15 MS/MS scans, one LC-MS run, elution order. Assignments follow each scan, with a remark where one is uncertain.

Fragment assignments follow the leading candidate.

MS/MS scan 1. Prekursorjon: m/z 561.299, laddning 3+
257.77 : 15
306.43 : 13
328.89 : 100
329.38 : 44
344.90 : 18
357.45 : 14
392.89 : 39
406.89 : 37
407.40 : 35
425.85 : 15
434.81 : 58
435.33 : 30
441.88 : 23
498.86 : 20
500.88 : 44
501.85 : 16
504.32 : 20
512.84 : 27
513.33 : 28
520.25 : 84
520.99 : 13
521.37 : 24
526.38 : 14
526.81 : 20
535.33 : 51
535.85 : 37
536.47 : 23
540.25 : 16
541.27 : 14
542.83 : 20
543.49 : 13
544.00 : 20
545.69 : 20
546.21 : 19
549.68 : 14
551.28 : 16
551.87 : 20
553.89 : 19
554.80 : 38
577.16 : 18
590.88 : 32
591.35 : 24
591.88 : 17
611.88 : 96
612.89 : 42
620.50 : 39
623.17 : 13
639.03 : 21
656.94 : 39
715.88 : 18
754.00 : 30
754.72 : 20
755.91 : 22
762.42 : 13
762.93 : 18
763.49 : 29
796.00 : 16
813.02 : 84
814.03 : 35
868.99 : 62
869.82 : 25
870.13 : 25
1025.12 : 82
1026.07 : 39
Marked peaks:
344.90 y3 +P(ox)GR
441.88 y4 +P
498.86 y5 +G
611.88 y6 +P(ox)
306.43 y6^2
755.91 y8 +GS
868.99 y9 +P(ox)
434.81 y9^2
1025.12 y11 +GV
513.33 y11^2
656.94 b4
328.89 b4^2
357.45 b5^2 +G
813.02 b6 +V
406.89 b6^2
535.33 b9^2 +P(ox)GS
754.00 b14^2
639.03 b4-H2O
796.00 b6-NH3
425.85 b2-NH3 or y9-H2O^2
620.50 b11^2 or y13^2
612.89 y6 iso1
814.03 b6 iso1
869.82 y9 iso1
1026.07 y11 iso1
Call: (tmt)-RGVDGVP(ox)GSP(ox)GPP(ox)GR - 0.45; or (tmt)-RGVDGVP(ox)GSPGP(ox)P(ox)GR - 0.05; or another sequence or form - 0.50
Too few site-determining ions to place the modification firmly.

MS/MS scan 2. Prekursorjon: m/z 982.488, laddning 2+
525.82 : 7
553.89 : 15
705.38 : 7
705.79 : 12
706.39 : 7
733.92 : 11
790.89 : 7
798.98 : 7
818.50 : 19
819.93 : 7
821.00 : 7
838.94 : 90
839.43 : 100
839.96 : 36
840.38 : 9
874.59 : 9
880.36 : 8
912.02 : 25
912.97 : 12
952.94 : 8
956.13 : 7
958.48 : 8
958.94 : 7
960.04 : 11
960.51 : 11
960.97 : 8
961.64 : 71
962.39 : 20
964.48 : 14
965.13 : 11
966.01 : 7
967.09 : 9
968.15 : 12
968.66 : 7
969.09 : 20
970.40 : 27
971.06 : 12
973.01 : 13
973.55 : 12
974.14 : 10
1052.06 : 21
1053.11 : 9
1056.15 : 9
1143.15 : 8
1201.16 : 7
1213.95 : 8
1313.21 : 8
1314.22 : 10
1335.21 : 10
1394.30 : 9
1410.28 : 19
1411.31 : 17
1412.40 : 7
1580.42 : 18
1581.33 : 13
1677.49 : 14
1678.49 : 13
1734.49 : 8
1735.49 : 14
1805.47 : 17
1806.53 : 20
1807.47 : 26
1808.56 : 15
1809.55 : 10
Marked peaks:
798.98 y9
912.02 y10 +P(ox)
969.09 y11 +G
1056.15 y12 +S
1143.15 y13 +S
1313.21 y15 +P(ox)G
1410.28 y16 +P
705.79 y16^2
733.92 y17^2 +G
1580.42 y18 +P(ox)
1677.49 y19 +P
839.43 y19^2
553.89 b4
1052.06 b10
1335.21 b13 +P(ox)P(ox)G
967.09 a9
973.01 precursor-H2O^2
912.97 y10 iso1
1053.11 b10 iso1
1411.31 y16 iso1
1581.33 y18 iso1
1678.49 y19 iso1
Call: (tmt)-GPP(ox)GPP(ox)GSSGP(ox)P(ox)GPAGATGR - 0.55; or (tmt)-GPP(ox)GPP(ox)GSSGPP(ox)GP(ox)AGATGR - 0.10; or another sequence or form - 0.35
Too few site-determining ions to place the modification firmly.

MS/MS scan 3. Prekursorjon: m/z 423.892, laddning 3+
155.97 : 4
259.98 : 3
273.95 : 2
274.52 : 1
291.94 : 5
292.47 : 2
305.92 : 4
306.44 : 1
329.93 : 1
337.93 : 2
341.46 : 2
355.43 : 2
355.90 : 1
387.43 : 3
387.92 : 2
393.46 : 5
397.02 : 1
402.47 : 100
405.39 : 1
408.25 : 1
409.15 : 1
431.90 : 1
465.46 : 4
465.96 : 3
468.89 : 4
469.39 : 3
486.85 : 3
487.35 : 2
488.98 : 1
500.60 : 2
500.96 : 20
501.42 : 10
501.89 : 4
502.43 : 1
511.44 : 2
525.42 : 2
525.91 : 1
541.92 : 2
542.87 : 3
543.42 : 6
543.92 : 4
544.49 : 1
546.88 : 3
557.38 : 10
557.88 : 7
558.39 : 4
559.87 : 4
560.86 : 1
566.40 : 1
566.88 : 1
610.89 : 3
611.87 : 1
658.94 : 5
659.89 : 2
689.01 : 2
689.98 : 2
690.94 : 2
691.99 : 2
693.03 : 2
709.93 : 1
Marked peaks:
559.87 y4
658.94 y5 +V
610.89 b3 +(tmt)-M(ox)PH
355.43 b4^2 +V
500.96 b6^2 +QY
557.38 b7^2 +I
560.86 y4 iso1
611.87 b3 iso1
659.89 y5 iso1
Call: (tmt)-M(ox)PHVQYIH - 0.25; or (tmt)-MP(ox)HVQYIH - 0.05; or another sequence or form - 0.70
Too few site-determining ions to place the modification firmly.

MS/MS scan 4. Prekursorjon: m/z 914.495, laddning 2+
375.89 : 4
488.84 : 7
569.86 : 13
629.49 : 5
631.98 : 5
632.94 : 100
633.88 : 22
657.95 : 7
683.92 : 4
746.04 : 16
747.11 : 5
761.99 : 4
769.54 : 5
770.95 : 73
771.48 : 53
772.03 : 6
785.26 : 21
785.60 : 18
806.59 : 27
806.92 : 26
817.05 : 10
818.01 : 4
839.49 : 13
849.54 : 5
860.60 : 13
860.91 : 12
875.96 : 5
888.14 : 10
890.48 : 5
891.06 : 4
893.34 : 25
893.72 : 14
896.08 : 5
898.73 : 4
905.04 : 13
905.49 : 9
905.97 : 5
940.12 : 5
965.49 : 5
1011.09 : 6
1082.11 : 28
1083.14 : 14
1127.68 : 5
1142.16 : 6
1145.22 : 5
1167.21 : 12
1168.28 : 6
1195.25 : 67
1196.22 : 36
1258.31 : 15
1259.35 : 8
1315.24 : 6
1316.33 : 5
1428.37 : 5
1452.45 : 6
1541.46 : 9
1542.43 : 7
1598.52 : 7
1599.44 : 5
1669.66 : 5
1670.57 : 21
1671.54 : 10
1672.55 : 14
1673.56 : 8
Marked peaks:
375.89 y1 +K(tmt)
632.94 y4 +P(ox)GS
746.04 y5 +L
817.05 y6 +A
888.14 y7 +A
1145.22 y10 +P(ox)GS
1258.31 y11 +P(ox)
629.49 y11^2
1315.24 y12 +G
657.95 y12^2
1428.37 y13 +P(ox)
1541.46 y14 +P(ox)
770.95 y14^2
569.86 b4
940.12 b8
1011.09 b9 +A
1082.11 b10 +A
1195.25 b11 +L
1452.45 b14 +P(ox)GS
1167.21 a11
905.04 precursor-H2O^2
633.88 y4 iso1
747.11 y5 iso1
818.01 y6 iso1
1083.14 b10 iso1
1196.22 b11 iso1
1259.35 y11 iso1
1316.33 y12 iso1
1542.43 y14 iso1
Call: (tmt)-GP(ox)P(ox)GP(ox)P(ox)GSAALP(ox)GSK(tmt) - 0.75; or another sequence or form - 0.25

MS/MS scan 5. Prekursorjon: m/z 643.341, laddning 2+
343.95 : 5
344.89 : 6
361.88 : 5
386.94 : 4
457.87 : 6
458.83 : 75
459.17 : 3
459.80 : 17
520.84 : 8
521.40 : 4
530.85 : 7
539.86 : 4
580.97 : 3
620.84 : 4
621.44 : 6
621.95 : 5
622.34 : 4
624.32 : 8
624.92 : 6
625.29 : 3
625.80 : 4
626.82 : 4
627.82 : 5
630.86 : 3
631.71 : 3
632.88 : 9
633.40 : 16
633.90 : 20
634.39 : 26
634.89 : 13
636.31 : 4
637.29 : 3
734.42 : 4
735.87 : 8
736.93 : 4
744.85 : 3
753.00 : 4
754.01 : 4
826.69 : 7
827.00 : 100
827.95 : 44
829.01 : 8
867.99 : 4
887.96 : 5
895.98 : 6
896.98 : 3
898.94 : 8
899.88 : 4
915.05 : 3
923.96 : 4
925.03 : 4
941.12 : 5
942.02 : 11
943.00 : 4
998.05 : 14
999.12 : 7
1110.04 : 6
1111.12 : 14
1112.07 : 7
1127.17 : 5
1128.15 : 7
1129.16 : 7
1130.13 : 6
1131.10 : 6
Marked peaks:
386.94 y3 +VIR
827.00 y6 +YNY
942.02 y7 +N(deam)
343.95 b1 +(tmt)-N
458.83 b2 +N(deam)
621.95 b3 +Y
735.87 b4 +N
898.94 b5 +Y
998.05 b6 +V
1111.12 b7 +I
633.90 precursor-H2O^2
736.93 b4 iso1
827.95 y6 iso1
899.88 b5 iso1
943.00 y7 iso1
999.12 b6 iso1
1112.07 b7 iso1
Call: (tmt)-NN(deam)YNYVIR - 0.80; or (tmt)-N(deam)NYNYVIR - 0.10
Too few site-determining ions to place the modification firmly.

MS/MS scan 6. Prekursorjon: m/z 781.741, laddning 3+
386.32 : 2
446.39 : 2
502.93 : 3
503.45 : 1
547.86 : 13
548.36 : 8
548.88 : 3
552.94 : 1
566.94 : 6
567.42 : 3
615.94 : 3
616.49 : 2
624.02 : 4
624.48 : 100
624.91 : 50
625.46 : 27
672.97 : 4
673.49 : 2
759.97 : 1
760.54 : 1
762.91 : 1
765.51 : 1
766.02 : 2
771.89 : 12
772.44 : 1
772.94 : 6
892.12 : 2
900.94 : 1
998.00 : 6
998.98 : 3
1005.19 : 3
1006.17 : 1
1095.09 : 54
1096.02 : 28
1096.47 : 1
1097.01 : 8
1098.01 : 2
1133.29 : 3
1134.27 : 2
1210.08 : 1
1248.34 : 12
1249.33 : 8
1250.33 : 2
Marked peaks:
771.89 y7
998.00 y9 +PE
1095.09 y10 +P
547.86 y10^2
892.12 b6
1005.19 b7 +L
1133.29 b8 +Q
566.94 b8^2
1248.34 b9 +D
624.48 b9^2
673.49 b10^2 +P
998.98 y9 iso1
1006.17 b7 iso1
1096.02 y10 iso1
1134.27 b8 iso1
1249.33 b9 iso1
Call: (tmt)-PRPQALLQDPPEPGPC(cam)GER - 0.90
Mods: a TMT 6/10/11-plex tag on the N-terminus and carbamidomethylation on C16
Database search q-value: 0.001

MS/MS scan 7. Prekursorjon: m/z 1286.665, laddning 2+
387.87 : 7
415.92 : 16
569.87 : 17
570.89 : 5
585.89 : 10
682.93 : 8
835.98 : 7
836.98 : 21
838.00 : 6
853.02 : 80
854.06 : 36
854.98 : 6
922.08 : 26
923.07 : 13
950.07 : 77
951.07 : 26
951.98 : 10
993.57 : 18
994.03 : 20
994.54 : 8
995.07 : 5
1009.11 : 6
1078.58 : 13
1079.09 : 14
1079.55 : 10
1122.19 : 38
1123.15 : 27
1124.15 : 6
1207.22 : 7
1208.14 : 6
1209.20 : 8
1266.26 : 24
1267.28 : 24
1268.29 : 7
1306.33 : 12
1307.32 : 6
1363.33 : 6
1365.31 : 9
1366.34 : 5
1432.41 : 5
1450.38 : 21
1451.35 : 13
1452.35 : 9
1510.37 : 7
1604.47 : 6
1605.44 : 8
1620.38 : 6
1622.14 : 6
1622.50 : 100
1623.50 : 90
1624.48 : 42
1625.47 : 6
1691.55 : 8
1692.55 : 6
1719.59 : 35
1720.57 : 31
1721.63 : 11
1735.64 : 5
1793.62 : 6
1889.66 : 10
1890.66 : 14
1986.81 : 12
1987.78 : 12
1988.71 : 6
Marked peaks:
569.87 y6
853.02 y9 +P(ox)GI
1009.11 y11 +GV
1122.19 y12 +P(ox)
1209.20 y13 +S
1266.26 y14 +G
1365.31 y15 +V
1452.35 y16 +S
1622.50 y18 +P(ox)G
1735.64 y19 +L
1889.66 y21 +PG
1986.81 y22 +P
994.03 y22^2
1078.58 y24^2 +P(ox)G
585.89 b4
836.98 b7 +PPG
950.07 b8 +L
1207.22 b11 +P(ox)GS
1306.33 b12 +V
1363.33 b13 +G
1450.38 b14 +S
1620.38 b16 +P(ox)G
1719.59 b17 +V
835.98 y9-NH3
1604.47 y18-H2O
1605.44 y18-NH3
1432.41 b14-H2O
387.87 a2
922.08 a8
1691.55 a17
415.92 y4 or b2
570.89 y6 iso1
838.00 b7 iso1
854.06 y9 iso1
951.07 b8 iso1
1123.15 y12 iso1
1208.14 b11 iso1
1307.32 b12 iso1
1366.34 y15 iso1
1451.35 b14 iso1
1623.50 y18 iso1
1720.57 b17 iso1
1890.66 y21 iso1
1987.78 y22 iso1
Call: (tmt)-GEP(ox)GPPGLP(ox)GSVGSP(ox)GVP(ox)GIGPP(ox)GAR - 0.50; or (tmt)-GEPGPP(ox)GLP(ox)GSVGSP(ox)GVPGIGP(ox)P(ox)GAR - 0.05; or (tmt)-GEP(ox)GPPGLP(ox)GSVGSP(ox)GVP(ox)GIGP(ox)PGAR - 0.05; or another sequence or form - 0.40
Too few site-determining ions to place the modification firmly.

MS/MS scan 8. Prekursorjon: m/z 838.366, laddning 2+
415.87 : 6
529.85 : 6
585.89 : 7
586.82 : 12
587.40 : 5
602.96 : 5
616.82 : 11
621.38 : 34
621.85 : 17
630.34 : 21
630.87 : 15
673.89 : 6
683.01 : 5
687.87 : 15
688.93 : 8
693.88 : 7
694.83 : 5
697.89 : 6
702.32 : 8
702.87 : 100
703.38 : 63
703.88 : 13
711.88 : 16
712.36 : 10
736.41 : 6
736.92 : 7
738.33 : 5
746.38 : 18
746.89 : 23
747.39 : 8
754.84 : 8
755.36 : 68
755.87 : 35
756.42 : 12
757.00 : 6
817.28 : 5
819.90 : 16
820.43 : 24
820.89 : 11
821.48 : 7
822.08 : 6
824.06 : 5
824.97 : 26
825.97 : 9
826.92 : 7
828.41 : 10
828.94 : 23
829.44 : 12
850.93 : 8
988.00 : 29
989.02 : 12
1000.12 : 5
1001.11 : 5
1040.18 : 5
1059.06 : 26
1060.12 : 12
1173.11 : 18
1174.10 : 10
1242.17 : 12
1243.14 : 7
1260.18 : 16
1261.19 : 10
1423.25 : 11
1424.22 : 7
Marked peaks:
415.87 y3 +YSF
616.82 y5 +NS
687.87 y6 +A
850.93 y7 +Y
824.97 b5
988.00 b6 +Y
1059.06 b7 +A
1173.11 b8 +N
1260.18 b9 +S
1423.25 b10 +Y
529.85 b3-H2O
1242.17 b9-H2O
828.94 precursor-H2O^2
688.93 y6 iso1
825.97 b5 iso1
989.02 b6 iso1
1060.12 b7 iso1
1174.10 b8 iso1
1261.19 b9 iso1
1424.22 b10 iso1
Call: (tmt)-GTC(cam)NYYANSYSF - 0.99
Mods: a TMT 6/10/11-plex tag on the N-terminus and carbamidomethylation on C3
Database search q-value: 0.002

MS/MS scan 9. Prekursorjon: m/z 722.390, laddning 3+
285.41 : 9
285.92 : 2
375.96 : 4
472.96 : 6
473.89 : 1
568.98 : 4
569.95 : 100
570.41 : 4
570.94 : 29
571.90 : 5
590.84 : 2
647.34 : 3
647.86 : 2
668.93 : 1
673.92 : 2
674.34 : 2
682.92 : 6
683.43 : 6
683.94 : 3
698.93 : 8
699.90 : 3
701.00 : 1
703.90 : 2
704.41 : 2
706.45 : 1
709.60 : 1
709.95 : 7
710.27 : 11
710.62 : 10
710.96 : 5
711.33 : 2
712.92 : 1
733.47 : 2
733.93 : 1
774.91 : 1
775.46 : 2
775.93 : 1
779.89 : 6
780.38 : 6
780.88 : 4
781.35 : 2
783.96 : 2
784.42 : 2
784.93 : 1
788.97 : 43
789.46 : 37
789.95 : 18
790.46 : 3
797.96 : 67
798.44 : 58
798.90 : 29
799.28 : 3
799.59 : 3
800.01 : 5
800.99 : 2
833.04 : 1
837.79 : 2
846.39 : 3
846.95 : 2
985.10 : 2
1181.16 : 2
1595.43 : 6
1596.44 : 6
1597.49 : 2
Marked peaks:
375.96 y1 +K(tmt)
472.96 y2 +P
569.95 y3 +P
285.41 y3^2
985.10 b8
682.92 b12^2
1595.43 b14 +TE
797.96 b14^2
788.97 b14-H2O^2
473.89 y2 iso1
1596.44 b14 iso1
Call: QWHLEGSFPVLATEPPK(tmt) - 0.98
Mods: a TMT 6/10/11-plex tag on K17
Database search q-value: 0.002

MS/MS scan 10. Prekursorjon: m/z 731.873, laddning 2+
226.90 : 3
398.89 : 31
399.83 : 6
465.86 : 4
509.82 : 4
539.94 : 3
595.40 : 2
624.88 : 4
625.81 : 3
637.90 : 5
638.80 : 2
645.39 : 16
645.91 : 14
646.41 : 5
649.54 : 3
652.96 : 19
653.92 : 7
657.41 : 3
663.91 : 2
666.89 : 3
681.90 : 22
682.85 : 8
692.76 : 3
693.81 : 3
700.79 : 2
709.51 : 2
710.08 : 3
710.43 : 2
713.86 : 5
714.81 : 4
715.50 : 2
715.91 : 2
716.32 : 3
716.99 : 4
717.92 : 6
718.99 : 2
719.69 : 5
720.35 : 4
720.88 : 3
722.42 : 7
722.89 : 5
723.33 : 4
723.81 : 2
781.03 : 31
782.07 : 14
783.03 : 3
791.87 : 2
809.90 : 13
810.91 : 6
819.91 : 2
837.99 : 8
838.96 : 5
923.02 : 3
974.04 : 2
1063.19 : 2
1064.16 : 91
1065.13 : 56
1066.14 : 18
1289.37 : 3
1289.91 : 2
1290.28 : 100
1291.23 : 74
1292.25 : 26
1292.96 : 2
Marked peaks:
398.89 y4
681.90 y7 +GPE
809.90 y8 +Q
923.02 y9 +L
539.94 b2 +(tmt)-FY
652.96 b3 +L
781.03 b4 +Q
837.99 b5 +G
1064.16 b7 +PE
1290.28 b9 +PE
509.82 y5-H2O
663.91 y7-H2O
399.83 y4 iso1
653.92 b3 iso1
682.85 y7 iso1
782.07 b4 iso1
810.91 y8 iso1
838.96 b5 iso1
1065.13 b7 iso1
1291.23 b9 iso1
Call: (tmt)-FYLQGPEPEPG - 0.95
Mods: a TMT 6/10/11-plex tag on the N-terminus
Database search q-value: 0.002

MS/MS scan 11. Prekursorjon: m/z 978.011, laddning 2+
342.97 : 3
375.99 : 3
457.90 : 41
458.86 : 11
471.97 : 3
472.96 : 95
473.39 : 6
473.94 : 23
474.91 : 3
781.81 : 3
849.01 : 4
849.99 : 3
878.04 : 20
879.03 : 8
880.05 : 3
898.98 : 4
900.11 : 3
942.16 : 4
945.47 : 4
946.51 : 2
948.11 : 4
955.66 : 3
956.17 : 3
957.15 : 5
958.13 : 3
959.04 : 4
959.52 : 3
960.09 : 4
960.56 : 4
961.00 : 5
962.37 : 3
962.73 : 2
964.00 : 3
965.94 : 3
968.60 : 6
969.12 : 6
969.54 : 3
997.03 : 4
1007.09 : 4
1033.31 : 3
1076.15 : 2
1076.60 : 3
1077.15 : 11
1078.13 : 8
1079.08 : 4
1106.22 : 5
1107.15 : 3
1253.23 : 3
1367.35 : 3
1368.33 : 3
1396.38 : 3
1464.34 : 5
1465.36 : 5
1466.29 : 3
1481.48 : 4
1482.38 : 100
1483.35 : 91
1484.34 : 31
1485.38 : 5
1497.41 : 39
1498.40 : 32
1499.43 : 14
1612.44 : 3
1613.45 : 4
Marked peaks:
375.99 y1 +K(tmt)
472.96 y2 +P
849.01 y5 +FND
948.11 y6 +V
1077.15 y7 +E
1396.38 y10 +FGD
1497.41 y11 +T
1612.44 y12 +N(deam)
342.97 b1 +(tmt)-L
457.90 b2 +N(deam)
878.04 b6
1007.09 b7 +E
1106.22 b8 +V
1253.23 b9 +F
1367.35 b10 +N
1482.38 b11 +D
1464.34 b11-H2O
1465.36 b11-NH3
458.86 b2 iso1
879.03 b6 iso1
1078.13 y7 iso1
1107.15 b8 iso1
1368.33 b10 iso1
1466.29 b11-NH3 iso1
1483.35 b11 iso1
1498.40 y11 iso1
Call: (tmt)-LN(deam)TFGDEVFNDPK(tmt) - 0.95
Mods: a TMT 6/10/11-plex tag on the N-terminus, deamidation on N2 and a TMT 6/10/11-plex tag on K13
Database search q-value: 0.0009

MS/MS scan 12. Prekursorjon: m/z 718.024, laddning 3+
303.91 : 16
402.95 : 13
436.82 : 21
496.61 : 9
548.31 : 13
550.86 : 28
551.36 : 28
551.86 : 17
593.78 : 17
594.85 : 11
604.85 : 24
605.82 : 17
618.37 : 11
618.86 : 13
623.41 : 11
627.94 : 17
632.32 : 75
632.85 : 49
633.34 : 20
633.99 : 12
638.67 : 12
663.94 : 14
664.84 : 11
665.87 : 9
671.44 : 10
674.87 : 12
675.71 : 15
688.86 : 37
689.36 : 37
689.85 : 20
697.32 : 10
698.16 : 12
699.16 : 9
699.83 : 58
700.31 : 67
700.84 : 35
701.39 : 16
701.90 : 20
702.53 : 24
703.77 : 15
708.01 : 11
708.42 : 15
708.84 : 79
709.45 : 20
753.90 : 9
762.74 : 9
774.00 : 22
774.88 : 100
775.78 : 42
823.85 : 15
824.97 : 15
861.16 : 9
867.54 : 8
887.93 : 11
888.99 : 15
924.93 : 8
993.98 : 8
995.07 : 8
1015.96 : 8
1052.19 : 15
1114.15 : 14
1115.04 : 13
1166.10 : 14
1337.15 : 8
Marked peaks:
303.91 y2 +ER
604.85 y4 +WN(deam)
774.88 y6 +GI
1166.10 y9 +DYI
436.82 b5^2
550.86 b7^2 +ID
632.32 b8^2 +Y
689.36 b9^2 +I
774.00 b11^2 +GI
867.54 b12^2 +W
924.93 b13^2 +N(deam)
708.84 b10-H2O^2
775.78 y6 iso1
Call: (tmt)-YHDLDIDYIGIWN(deam)ER - 0.95
Mods: a TMT 6/10/11-plex tag on the N-terminus and deamidation on N13
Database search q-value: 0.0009

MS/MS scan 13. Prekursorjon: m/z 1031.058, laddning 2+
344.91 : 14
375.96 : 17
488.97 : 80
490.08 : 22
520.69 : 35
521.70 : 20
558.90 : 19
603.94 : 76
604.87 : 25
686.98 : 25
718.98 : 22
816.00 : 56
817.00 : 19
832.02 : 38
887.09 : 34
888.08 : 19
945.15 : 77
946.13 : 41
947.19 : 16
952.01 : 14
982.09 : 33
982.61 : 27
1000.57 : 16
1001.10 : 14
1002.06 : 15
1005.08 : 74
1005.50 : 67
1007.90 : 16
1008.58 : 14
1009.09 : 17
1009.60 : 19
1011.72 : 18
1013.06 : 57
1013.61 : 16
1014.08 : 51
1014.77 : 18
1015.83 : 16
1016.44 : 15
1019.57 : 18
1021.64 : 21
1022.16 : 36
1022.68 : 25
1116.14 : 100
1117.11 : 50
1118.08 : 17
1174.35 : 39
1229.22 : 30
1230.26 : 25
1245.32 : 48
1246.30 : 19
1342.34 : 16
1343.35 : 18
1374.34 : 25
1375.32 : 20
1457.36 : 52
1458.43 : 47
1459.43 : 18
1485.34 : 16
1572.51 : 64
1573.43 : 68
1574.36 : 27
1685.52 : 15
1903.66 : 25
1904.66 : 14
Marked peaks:
375.96 y1 +K(tmt)
488.97 y2 +L
603.94 y3 +N(deam)
718.98 y4 +N(deam)
832.02 y5 +L
945.15 y6 +I
1174.35 y8 +ND
1245.32 y9 +A
1374.34 y10 +E
344.91 b1 +(tmt)-D
558.90 b3 +TL
686.98 b4 +Q
816.00 b5 +E
887.09 b6 +A
1001.10 b7 +N
1116.14 b8 +D
1229.22 b9 +I
1342.34 b10 +L
1457.36 b11 +N(deam)
1572.51 b12 +N(deam)
1685.52 b13 +L
1485.34 y11-NH3
1022.16 precursor-H2O^2
490.08 y2 iso1
604.87 y3 iso1
817.00 b5 iso1
888.08 b6 iso1
946.13 y6 iso1
1117.11 b8 iso1
1230.26 b9 iso1
1246.30 y9 iso1
1375.32 y10 iso1
1458.43 b11 iso1
1573.43 b12 iso1
Call: (tmt)-DTLQEANDILN(deam)N(deam)LK(tmt) - 0.99
Mods: a TMT 6/10/11-plex tag on the N-terminus, deamidation on N11, deamidation on N12 and a TMT 6/10/11-plex tag on K14
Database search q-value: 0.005

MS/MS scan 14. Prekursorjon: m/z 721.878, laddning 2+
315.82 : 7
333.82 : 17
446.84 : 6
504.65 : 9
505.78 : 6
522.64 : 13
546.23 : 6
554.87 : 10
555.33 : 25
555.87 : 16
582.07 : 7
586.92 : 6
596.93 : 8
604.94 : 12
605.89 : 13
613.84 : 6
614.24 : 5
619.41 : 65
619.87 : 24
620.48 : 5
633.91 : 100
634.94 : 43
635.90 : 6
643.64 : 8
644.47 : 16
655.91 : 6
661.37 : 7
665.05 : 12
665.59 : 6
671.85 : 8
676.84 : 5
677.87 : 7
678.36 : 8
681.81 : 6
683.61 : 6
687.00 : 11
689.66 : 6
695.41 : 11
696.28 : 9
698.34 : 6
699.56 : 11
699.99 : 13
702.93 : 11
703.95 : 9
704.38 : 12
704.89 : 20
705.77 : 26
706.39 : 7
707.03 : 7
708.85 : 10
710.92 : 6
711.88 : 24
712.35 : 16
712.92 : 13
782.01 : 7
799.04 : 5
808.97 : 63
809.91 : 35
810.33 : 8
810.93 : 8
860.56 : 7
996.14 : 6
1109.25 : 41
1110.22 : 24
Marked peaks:
333.82 y2 +EW
446.84 y3 +I
711.88 y6 +PPA
808.97 y7 +P
633.91 b4
996.14 b8
1109.25 b9 +I
315.82 y2-H2O
596.93 y5-H2O
605.89 a4
634.94 b4 iso1
809.91 y7 iso1
1110.22 b9 iso1
Call: (tmt)-AEGFPPPAIEW - 0.25; or another sequence or form - 0.75

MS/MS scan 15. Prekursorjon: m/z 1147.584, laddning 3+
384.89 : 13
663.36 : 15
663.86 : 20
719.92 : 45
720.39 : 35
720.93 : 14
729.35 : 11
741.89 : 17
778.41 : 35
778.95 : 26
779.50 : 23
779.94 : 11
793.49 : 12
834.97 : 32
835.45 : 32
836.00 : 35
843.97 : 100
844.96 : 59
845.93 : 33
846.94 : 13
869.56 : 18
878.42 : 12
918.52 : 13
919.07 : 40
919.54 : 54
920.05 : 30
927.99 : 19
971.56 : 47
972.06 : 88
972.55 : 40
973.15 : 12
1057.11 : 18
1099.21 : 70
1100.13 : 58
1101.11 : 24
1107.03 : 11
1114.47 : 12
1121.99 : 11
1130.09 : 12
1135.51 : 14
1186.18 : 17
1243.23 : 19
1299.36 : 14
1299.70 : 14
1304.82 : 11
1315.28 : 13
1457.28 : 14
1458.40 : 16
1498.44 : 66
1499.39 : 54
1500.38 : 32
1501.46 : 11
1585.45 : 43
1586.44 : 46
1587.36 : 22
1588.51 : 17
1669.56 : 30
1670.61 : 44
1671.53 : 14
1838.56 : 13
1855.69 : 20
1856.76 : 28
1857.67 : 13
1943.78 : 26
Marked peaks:
384.89 y3 +PIR
843.97 y8
1099.21 y11 +PSA
1243.23 y13 +GS
1498.44 y16 +PSA
1585.45 y17 +S
793.49 y17^2
1057.11 b8
1457.28 b12
1669.56 b14 +VI
1855.69 b16 +SV
972.06 b17^2 +S
1299.36 b25^2
919.54 b16-H2O^2
1186.18 y12 or b9
844.96 y8 iso1
1100.13 y11 iso1
1458.40 b12 iso1
1499.39 y16 iso1
1586.44 y17 iso1
1856.76 b16 iso1
Call: (tmt)-AN(deam)N(deam)NIDALEASIVISVSPSAGSPSAPGSSMPIR - 0.20; or (tmt)-AN(deam)NN(deam)IDALEASIVISVSPSAGSPSAPGSSMPIR - 0.20; or (tmt)-ANN(deam)N(deam)IDALEASIVISVSPSAGSPSAPGSSMPIR - 0.20; or another sequence or form - 0.40
Too few site-determining ions to place the modification firmly.

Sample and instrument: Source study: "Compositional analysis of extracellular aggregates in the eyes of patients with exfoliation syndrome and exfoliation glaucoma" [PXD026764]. The biological source of the sample is Homo sapiens. Sample conditions: material: lens capsule; fraction: 21% acetonitrile elution step. The peptides come from proteins digested with trypsin. Measured on Orbitrap Fusion (CID). Low-resolution MS/MS; allow 0.5 m/z on fragment masses.